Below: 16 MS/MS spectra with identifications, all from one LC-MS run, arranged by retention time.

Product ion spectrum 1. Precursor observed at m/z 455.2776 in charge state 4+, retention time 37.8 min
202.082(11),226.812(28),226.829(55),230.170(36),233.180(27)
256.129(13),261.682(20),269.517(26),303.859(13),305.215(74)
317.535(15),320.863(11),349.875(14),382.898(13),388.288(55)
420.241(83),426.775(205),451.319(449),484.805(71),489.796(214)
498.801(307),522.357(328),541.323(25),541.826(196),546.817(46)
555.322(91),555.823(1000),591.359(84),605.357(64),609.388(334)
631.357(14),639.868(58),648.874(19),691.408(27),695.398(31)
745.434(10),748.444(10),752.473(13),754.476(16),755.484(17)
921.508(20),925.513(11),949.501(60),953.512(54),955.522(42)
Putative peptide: [TMTpro]-DK[TMTpro]GSNVSAK[TMTpro]
Est. probability: 99%
Not ruled out: nothing close
PTMs: a TMTpro tag on the N-terminus, a TMTpro tag on K2 and a TMTpro tag on K9 | Calculated mass: 1817.0828 Da | Precursor error: -0.9 ppm | Source protein: Transcription termination/antitermination protein NusA (nusA, Q6MMS7) | Order not fixed by the main ion series: G3-S4
Ions assigned:
internal-SN 202.082
y2^2+ 261.682
cleaved tag 305.215
b1 420.241
b2^2+ 426.775
y1 451.319
b4-H2O^2+ 489.796
b4^2+ 498.801
y2 522.357
b5-H2O^2+ 546.817
b5^2+ 555.823
b6^2+ 605.357
y3 609.388
b7-H2O^2+ 639.868
b7^2+ 648.874
internal-K[TMTpro]GSN 691.408

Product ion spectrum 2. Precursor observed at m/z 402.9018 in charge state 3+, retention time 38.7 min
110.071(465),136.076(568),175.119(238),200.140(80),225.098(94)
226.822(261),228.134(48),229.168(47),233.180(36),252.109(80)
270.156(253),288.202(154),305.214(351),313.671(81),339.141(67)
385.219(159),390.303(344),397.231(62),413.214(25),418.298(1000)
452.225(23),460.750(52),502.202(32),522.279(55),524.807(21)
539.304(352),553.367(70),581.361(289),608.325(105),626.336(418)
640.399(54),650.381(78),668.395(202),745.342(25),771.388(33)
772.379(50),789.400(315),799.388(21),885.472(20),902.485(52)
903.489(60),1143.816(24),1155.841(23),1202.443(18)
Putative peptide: [TMTpro]-LYSHNIR
Est. probability: 99%
Not ruled out: nothing close
PTMs: a TMTpro tag on the N-terminus | Calculated mass: 1205.6841 Da | Precursor error: -0.5 ppm | Source protein: adenosine deaminase (add, Q6MHR4) | Order not fixed by the main ion series: H4-N5
Ions assigned:
imm(H) 110.071
imm(Y) 136.076
y1 175.119
internal-NI-CO 200.140
internal-SH 225.098
internal-NI 228.134
internal-HN 252.109
y4^2+ 270.156
y2 288.202
cleaved tag 305.214
y5^2+ 313.671
internal-SHN 339.141
y3-NH3 385.219
a1 390.303
b1 418.298
internal-SHNI 452.225
internal-YSHN 502.202
y4-NH3 522.279
y4 539.304
a2 553.367
b2 581.361
y5-H2O 608.325
y5 626.336
a3 640.399
b3-H2O 650.381
b3 668.395
y6-H2O 771.388
y6-NH3 772.379
y6 789.400

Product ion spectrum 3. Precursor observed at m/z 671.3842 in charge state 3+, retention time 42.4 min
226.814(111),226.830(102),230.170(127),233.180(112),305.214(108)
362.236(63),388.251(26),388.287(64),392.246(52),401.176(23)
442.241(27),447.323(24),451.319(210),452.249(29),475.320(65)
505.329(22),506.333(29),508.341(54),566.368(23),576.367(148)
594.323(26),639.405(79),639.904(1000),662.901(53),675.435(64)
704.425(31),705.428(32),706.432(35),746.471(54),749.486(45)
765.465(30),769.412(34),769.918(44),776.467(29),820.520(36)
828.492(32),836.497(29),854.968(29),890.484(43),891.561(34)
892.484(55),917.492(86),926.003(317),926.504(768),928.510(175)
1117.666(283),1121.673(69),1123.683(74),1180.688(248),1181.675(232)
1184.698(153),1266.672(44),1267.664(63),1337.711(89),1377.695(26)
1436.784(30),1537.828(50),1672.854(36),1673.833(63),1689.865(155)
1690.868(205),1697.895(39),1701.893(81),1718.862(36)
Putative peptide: [TMTpro]-GITVATNSNK[TMTpro]NER
Est. probability: 90%
Not ruled out: nothing close
PTMs: a TMTpro tag on the N-terminus and a TMTpro tag on K10 | Calculated mass: 2011.1307 Da | Precursor error: +0.0 ppm | Source protein: Lipoprotein (Bd0735, Q6MPV5) | Order not fixed by the main ion series: T6-R13
Ions assigned:
cleaved tag 305.214
b1 362.236
y3-NH3 401.176
a2 447.323
b2 475.320
b3 576.367
b4 675.435
b5 746.471
y11^2+ 769.412
y11^2+ isotope 769.918
y8 1266.672
y9 1337.711
y10 1436.784
y11 1537.828
Likely also present: [TMTpro]-M[Oxidation]AAGAGIK[TMTpro], charge 2, m/z 671.90; its peaks: y1 451.319, b3 594.323, y5 749.486, y6 820.520, y7 891.561, b7 892.484

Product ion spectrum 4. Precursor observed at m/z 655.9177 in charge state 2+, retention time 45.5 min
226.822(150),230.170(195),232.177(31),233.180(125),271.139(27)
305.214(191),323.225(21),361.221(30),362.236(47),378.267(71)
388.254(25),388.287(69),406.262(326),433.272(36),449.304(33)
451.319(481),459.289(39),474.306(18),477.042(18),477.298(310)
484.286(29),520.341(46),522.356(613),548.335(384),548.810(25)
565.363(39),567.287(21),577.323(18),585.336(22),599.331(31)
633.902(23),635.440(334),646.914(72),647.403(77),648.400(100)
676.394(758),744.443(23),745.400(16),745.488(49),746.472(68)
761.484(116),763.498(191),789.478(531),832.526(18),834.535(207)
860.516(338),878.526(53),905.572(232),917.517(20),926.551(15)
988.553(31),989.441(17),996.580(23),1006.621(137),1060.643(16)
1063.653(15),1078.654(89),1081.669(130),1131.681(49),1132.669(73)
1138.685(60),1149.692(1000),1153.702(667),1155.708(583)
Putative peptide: [TMTpro]-TAAQIAK[TMTpro]
Est. probability: 95%
Not ruled out: nothing close
PTMs: a TMTpro tag on the N-terminus and a TMTpro tag on K7 | Calculated mass: 1309.8215 Da | Precursor error: -0.5 ppm | Source protein: Glutathione S-transferase family protein (gst, Q6MIC7) | Order not fixed by the main ion series: none
Ions assigned:
internal-AAQ 271.139
cleaved tag 305.214
a1 378.267
b1 406.262
a2 449.304
y1 451.319
b2-H2O 459.289
b2 477.298
a3 520.341
y2 522.356
b3 548.335
y3 635.440
parent-H2O^2+ 646.914
parent-NH3^2+ 647.403
a4 648.400
b4 676.394
y4-H2O 745.488
y4-NH3 746.472
a5 761.484
y4 763.498
b5 789.478
a6 832.526
y5 834.535
b6 860.516
y6 905.572

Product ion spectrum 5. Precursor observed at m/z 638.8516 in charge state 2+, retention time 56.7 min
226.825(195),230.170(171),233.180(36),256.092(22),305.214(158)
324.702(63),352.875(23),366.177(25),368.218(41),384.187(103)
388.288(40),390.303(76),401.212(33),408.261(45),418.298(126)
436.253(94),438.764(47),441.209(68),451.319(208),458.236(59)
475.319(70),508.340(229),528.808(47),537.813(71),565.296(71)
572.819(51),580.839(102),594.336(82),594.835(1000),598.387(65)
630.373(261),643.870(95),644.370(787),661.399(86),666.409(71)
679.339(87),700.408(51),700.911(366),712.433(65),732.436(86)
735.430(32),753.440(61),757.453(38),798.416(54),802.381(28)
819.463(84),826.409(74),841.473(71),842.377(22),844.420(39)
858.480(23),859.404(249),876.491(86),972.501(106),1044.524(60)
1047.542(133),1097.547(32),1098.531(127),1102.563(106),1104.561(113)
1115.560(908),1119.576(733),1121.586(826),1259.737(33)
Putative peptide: [TMTpro]-IGWASGPER
Est. probability: 90%
Not ruled out: nothing close
PTMs: a TMTpro tag on the N-terminus | Calculated mass: 1275.6896 Da | Precursor error: -0.8 ppm | Source protein: Aspartate aminotransferase (aspC, Q6MQ59) | Order not fixed by the main ion series: P7-R9
Ions assigned:
cleaved tag 305.214
y3-NH3 384.187
a1 390.303
y3 401.212
b1 418.298
y4-NH3 441.209
y4 458.236
b2 475.319
b3 661.399
b4 732.436
y7 802.381
b5 819.463
y8-NH3 842.377
b6-H2O 858.480
y8 859.404
b6 876.491

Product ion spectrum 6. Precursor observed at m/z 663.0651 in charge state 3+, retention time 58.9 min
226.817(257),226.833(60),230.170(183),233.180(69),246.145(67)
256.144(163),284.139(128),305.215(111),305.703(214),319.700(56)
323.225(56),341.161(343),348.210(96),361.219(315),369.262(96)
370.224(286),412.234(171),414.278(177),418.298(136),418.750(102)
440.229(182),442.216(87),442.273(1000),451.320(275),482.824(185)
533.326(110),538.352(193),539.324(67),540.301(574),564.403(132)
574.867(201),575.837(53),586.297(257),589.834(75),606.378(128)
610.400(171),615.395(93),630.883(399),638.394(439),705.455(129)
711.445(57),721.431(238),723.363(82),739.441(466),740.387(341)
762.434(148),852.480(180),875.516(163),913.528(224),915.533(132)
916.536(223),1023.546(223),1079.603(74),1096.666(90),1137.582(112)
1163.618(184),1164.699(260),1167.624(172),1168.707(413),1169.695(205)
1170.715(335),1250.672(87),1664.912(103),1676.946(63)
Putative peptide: [TMTpro]-K[TMTpro]INPSVPPELER
Est. probability: 90%
Not ruled out: nothing close
PTMs: a TMTpro tag on the N-terminus and a TMTpro tag on K1 | Calculated mass: 1986.1759 Da | Precursor error: -1.2 ppm | Source protein: Pkn protein (pkn, Q6MIK7) | Order not fixed by the main ion series: P4-S5, P7-R12
Ions assigned:
cleaved tag 305.215
b1^2+ 369.262
b3^2+ 482.824
b5^2+ 574.867
b6-H2O^2+ 615.395
y6-NH3 723.363
y6 740.387
y9 1023.546
y10 1137.582
y11 1250.672

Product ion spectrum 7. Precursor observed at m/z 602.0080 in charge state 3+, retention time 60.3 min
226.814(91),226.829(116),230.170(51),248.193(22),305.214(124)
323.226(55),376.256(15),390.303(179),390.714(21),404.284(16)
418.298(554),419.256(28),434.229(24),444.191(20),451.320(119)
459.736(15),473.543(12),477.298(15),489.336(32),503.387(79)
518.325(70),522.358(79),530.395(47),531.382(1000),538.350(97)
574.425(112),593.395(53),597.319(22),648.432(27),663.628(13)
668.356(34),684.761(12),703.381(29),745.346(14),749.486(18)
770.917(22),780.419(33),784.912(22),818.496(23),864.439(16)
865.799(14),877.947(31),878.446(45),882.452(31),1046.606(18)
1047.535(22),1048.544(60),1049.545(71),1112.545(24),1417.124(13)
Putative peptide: [TMTpro]-NVFDSSTGVAAK[TMTpro]
Est. probability: 90%
Not ruled out: nothing close
PTMs: a TMTpro tag on the N-terminus and a TMTpro tag on K12 | Calculated mass: 1803.0024 Da | Precursor error: -0.1 ppm | Source protein: DUF1585 domain-containing protein (Bd2532, Q6MK78) | Order not fixed by the main ion series: F3-D4, S5-T7
Ions assigned:
cleaved tag 305.214
b1 419.256
y1 451.320
b2 518.325
y2 522.358
y3 593.395
y5 749.486
b4 780.419
b8 1112.545

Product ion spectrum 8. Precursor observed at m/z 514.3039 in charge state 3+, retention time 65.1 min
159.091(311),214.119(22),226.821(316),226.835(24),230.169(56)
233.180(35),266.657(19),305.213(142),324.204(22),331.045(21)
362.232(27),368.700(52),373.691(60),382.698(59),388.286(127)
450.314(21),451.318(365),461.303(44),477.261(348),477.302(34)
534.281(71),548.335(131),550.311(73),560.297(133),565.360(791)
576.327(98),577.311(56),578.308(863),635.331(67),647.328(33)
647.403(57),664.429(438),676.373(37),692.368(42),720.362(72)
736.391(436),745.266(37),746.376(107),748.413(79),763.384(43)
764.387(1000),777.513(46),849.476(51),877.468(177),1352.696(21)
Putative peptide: [TMTpro]-GDTWIVNK[TMTpro]
Est. probability: 99%
Not ruled out: nothing close
PTMs: a TMTpro tag on the N-terminus and a TMTpro tag on K8 | Calculated mass: 1539.8906 Da | Precursor error: -0.5 ppm | Source protein: Uncharacterized protein (Bd3023, Q6MIX2) | Order not fixed by the main ion series: none
Ions assigned:
imm(W) 159.091
internal-VN 214.119
cleaved tag 305.213
y3-NH3^2+ 324.204
b1 362.232
y1 451.318
b2 477.261
y2-NH3 548.335
a3 550.311
b3-H2O 560.297
y2 565.360
b3 578.308
y3-NH3 647.403
y3 664.429
a4 736.391
b4-H2O 746.376
b4 764.387
y4 777.513
a5 849.476
b5 877.468

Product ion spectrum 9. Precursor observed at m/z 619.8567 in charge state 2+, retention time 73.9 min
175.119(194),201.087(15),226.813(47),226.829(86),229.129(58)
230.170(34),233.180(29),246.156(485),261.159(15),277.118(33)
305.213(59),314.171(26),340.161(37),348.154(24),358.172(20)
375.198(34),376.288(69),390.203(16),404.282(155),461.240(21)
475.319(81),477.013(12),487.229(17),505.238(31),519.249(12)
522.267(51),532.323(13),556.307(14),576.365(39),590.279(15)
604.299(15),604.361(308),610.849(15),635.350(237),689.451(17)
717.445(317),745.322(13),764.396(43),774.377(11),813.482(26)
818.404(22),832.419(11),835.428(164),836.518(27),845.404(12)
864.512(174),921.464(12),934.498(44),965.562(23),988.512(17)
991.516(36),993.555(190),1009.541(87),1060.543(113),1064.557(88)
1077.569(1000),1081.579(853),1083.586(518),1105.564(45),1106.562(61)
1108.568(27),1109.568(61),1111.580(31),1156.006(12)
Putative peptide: [TMTpro]-VAELFEAR
Est. probability: 99%
Not ruled out: nothing close
PTMs: a TMTpro tag on the N-terminus | Calculated mass: 1237.6991 Da | Precursor error: -0.2 ppm | Source protein: DNA-directed RNA polymerase subunit beta' (rpoC, Q6MJ10) | Order not fixed by the main ion series: none
Ions assigned:
y1 175.119
internal-AE 201.087
y2-NH3 229.129
y2 246.156
internal-LF 261.159
internal-FE 277.118
cleaved tag 305.213
internal-AEL 314.171
internal-FEA 348.154
y3-NH3 358.172
y3 375.198
a1 376.288
internal-ELF 390.203
b1 404.282
internal-AELF 461.240
b2 475.319
y4-NH3 505.238
y4 522.267
a3 576.365
b3 604.361
parent-H2O^2+ 610.849
y5 635.350
a4 689.451
b4 717.445
y6 764.396
y7-NH3 818.404
y7 835.428
a5 836.518
b5 864.512
a6 965.562
b6 993.555

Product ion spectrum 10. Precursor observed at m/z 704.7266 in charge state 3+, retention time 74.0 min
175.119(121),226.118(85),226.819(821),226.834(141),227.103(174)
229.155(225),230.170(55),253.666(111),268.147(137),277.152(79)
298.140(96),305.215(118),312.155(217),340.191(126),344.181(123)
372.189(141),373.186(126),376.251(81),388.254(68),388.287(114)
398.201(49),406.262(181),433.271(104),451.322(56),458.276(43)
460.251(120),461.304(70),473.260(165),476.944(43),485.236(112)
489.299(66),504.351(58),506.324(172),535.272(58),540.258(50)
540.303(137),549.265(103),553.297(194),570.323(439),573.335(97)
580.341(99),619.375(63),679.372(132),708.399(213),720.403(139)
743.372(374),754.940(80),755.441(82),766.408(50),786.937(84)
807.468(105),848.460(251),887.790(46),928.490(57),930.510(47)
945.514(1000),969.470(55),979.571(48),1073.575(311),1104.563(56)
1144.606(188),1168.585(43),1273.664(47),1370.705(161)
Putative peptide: [TMTpro]-AGFQVM[Oxidation]DAK[TMTpro]PVDPL
Est. probability: 90%
Not ruled out: nothing close
PTMs: a TMTpro tag on the N-terminus, oxidation on M6 and a TMTpro tag on K9 | Calculated mass: 2111.1582 Da | Precursor error: -0.1 ppm | Source protein: Galactokinase (lmbP, Q6MP39) | Order not fixed by the main ion series: M6-K9, P10-V11, P13-L14
Ions assigned:
y2 229.155
cleaved tag 305.215
y3 344.181
b1 376.251
b2 433.271
y5 540.303
b3 580.341
b4 708.399
b9^2+ 786.937
b5 807.468

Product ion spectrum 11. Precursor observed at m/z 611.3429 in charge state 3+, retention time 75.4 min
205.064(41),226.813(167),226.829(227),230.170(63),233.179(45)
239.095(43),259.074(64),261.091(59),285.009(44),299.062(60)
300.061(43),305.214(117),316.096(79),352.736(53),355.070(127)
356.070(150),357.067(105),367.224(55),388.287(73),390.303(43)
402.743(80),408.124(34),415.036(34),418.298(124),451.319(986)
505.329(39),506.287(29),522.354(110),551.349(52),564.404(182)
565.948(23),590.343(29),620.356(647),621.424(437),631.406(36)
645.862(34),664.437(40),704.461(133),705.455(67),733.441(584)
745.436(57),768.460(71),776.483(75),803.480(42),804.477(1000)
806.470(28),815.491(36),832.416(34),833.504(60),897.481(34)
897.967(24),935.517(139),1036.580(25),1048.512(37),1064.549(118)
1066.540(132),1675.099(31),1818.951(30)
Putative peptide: [TMTpro]-LSDLAMEM[Oxidation]GLK[TMTpro]
Est. probability: 99%
Not ruled out: nothing close
PTMs: a TMTpro tag on the N-terminus, oxidation on M8 and a TMTpro tag on K11 | Calculated mass: 1831.0080 Da | Precursor error: -0.6 ppm | Source protein: Translation initiation factor IF-2 (infB, Q6MMS6) | Order not fixed by the main ion series: none
Ions assigned:
internal-M[Oxidation]G 205.064
internal-ME 261.091
cleaved tag 305.214
a1 390.303
internal-MEM[Oxidation] 408.124
b1 418.298
y1 451.319
b2 505.329
y2 564.404
b3 620.356
y3 621.424
y4-CH4SO 704.461
b4 733.441
y4 768.460
a5 776.483
b5 804.477
y5-CH4SO 833.504
b6 935.517

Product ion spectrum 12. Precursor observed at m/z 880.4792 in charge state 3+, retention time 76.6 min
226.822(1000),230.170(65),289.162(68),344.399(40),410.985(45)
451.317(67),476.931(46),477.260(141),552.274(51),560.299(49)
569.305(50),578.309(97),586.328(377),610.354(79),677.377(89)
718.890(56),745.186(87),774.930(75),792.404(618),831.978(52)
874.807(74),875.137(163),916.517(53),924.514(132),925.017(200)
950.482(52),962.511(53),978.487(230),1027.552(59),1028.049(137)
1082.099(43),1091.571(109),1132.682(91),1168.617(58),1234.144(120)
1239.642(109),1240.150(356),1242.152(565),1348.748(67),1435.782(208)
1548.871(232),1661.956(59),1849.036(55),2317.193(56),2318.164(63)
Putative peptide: [TMTpro]-GDTVDWILSESNK[TMTpro]PTVNR
Est. probability: 99%
Not ruled out: nothing close
PTMs: a TMTpro tag on the N-terminus and a TMTpro tag on K13 | Calculated mass: 2638.4212 Da | Precursor error: -2.0 ppm | Source protein: Phospholipase D family protein (Bd1516, Q6MMV7) | Order not fixed by the main ion series: G1-D2, N12-K13, P14-V16, N17-R18
Ions assigned:
y2 289.162
b2 477.260
b3-H2O 560.299
y5-NH3 569.305
b3 578.309
y5 586.328
y8^2+ 610.354
b4 677.377
y11^2+ 774.930
b5 792.404
parent-NH3^3+ 874.807
parent-NH3^3+ isotope 875.137
y13^2+ 924.514
y13^2+ isotope 925.017
b6 978.487
b13^2+ 1027.552
b13^2+ isotope 1028.049
y16^2+ 1082.099
b7 1091.571
y7 1132.682
y9 1348.748
y10 1435.782
y11 1548.871
y12 1661.956

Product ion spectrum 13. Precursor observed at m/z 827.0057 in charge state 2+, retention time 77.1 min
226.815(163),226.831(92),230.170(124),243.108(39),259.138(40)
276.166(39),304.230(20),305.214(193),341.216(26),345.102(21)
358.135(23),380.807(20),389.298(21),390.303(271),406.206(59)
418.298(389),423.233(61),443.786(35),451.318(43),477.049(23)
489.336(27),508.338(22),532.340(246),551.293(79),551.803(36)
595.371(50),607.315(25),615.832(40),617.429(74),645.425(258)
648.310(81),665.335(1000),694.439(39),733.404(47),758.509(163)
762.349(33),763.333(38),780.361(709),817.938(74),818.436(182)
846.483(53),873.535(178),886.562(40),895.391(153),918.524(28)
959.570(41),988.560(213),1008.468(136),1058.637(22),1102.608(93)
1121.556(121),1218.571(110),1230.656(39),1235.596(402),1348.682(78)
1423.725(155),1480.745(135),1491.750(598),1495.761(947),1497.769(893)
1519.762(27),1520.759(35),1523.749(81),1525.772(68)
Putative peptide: [TMTpro]-IAEDILVSGK[TMTpro]
Est. probability: 90%
Not ruled out: nothing close
PTMs: a TMTpro tag on the N-terminus and a TMTpro tag on K10 | Calculated mass: 1652.0006 Da | Precursor error: -2.2 ppm | Source protein: thymidine phosphorylase (pdp, Q6MGR7) | Order not fixed by the main ion series: E3-D4
Ions assigned:
cleaved tag 305.214
a1 390.303
b1 418.298
y1 451.318
b2 489.336
y2 508.338
y3 595.371
y4 694.439
b4 733.404
b5 846.483
b6 959.570
b7 1058.637
Likely also present: [TMTpro]-INLLDDNQFTR, charge 2, m/z 826.95; its peaks: y2 276.166, y3 423.233, b2 532.340, y4 551.293, b3 645.425, y5 665.335, b4 758.509, y6 780.361, b5 873.535, y7 895.391, b6 988.560, y8 1008.468, b7 1102.608, y9 1121.556, b8 1230.656, y10 1235.596

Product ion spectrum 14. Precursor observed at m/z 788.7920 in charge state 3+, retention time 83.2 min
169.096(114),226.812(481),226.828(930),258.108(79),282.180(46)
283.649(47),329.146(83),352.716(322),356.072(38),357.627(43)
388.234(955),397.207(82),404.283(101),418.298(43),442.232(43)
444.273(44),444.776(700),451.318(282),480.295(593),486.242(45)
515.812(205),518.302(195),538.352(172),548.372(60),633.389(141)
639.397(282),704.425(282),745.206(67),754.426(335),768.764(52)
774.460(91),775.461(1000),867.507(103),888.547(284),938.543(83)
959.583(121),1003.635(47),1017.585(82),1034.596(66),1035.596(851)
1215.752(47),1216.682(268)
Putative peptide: [TMTpro]-VTAGAALAAADIPALDTSK[TMTpro]
Est. probability: 99%
Not ruled out: nothing close
PTMs: a TMTpro tag on the N-terminus and a TMTpro tag on K19 | Calculated mass: 2363.3557 Da | Precursor error: -0.7 ppm | Source protein: Phage related tail fibre protein (Bd2565, Q6MK48) | Order not fixed by the main ion series: T2-G4, A9-D11
Ions assigned:
internal-PA 169.096
internal-AAD 258.108
internal-IPA 282.180
internal-AAAD 329.146
internal-ADIP 397.207
b1 404.283
y1 451.318
y7^2+ 518.302
y2 538.352
a3 548.372
b4 633.389
y3 639.397
b5 704.425
y4 754.426
b6 775.461
y5 867.507
b7 888.547
y6 938.543
b8 959.583
y7-H2O 1017.585
y7 1035.596
b11 1216.682

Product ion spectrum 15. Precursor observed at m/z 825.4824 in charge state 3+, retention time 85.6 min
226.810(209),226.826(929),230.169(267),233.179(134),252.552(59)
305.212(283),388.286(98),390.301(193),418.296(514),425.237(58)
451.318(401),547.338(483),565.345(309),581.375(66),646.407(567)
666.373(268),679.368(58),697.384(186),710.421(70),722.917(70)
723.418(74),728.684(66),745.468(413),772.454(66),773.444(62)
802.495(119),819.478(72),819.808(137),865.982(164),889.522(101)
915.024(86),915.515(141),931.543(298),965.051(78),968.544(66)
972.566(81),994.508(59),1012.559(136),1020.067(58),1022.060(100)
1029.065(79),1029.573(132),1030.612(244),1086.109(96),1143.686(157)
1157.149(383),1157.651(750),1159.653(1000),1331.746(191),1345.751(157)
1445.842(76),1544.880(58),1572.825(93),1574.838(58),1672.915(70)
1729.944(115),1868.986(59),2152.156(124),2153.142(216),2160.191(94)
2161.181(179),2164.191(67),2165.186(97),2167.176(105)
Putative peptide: [TMTpro]-IEVVGEVISDK[TMTpro]MDK[TMTpro]
Est. probability: 99%
Not ruled out: nothing close
PTMs: a TMTpro tag on the N-terminus, a TMTpro tag on K11 and a TMTpro tag on K14 | Calculated mass: 2473.4283 Da | Precursor error: -1.2 ppm | Source protein: Small ribosomal subunit protein uS17 (rpsQ, Q6MJ23) | Order not fixed by the main ion series: S9-D10, M12-D13
Ions assigned:
cleaved tag 305.212
a1 390.301
b1 418.296
y1 451.318
b2 547.338
y4^2+ 565.345
b3 646.407
y6^2+ 666.373
y3-H2O 679.368
y3 697.384
y7^2+ 722.917
y7^2+ isotope 723.418
b4 745.468
y8^2+ 772.454
b5 802.495
parent-H2O^3+ 819.478
parent-NH3^3+ 819.808
b11^2+ 889.522
y11^2+ 915.024
b6 931.543
b13^2+ 1012.559
y13-H2O^2+ 1020.067
y13^2+ 1029.065
y13^2+ isotope 1029.573
b7 1030.612
b8 1143.686
y6 1331.746
b10 1345.751
y9 1672.915
y10 1729.944

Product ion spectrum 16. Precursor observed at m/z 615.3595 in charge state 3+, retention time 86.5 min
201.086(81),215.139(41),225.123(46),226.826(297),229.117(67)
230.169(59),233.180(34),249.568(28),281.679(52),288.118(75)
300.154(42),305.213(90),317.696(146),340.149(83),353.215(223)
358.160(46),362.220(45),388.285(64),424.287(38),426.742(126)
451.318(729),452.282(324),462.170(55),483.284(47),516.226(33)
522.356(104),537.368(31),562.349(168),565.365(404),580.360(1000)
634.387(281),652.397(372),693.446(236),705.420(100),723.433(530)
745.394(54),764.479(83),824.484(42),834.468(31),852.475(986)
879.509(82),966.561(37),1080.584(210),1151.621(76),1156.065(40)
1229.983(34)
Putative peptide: [TMTpro]-FISAELDALEK[TMTpro]
Est. probability: 99%
Not ruled out: nothing close
PTMs: a TMTpro tag on the N-terminus and a TMTpro tag on K11 | Calculated mass: 1843.0588 Da | Precursor error: -1.2 ppm | Source protein: Putative aminopeptidase (Bd0755, Q6MPT6) | Order not fixed by the main ion series: none
Ions assigned:
internal-AE 201.086
internal-LD 229.117
y2-H2O^2+ 281.679
internal-SAE 288.118
internal-LDA 300.154
cleaved tag 305.213
internal-ELD-H2O 340.149
internal-ELD 358.160
a1 424.287
y1 451.318
b1 452.282
a2 537.368
y2-H2O 562.349
b2 565.365
y2 580.360
b3-H2O 634.387
b3 652.397
y3 693.446
b4-H2O 705.420
b4 723.433
y4 764.479
a5 824.484
b5-H2O 834.468
b5 852.475
y5 879.509
b7 1080.584
b8 1151.621

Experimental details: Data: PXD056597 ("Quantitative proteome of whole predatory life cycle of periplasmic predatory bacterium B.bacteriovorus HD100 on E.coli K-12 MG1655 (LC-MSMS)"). The sample is from Bdellovibrio bacteriovorus HD100. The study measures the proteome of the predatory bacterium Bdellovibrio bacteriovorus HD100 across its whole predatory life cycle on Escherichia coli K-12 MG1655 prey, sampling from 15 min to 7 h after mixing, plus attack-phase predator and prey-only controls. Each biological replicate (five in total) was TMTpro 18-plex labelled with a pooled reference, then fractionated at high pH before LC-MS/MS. The sample: strain: HD100 and K-12 MG1655; material: cell pellet; genotype: wild type; medium: Ca/HEPES buffer. Digestion protease: trypsin. For these measurements the instrument was Orbitrap Fusion Lumos.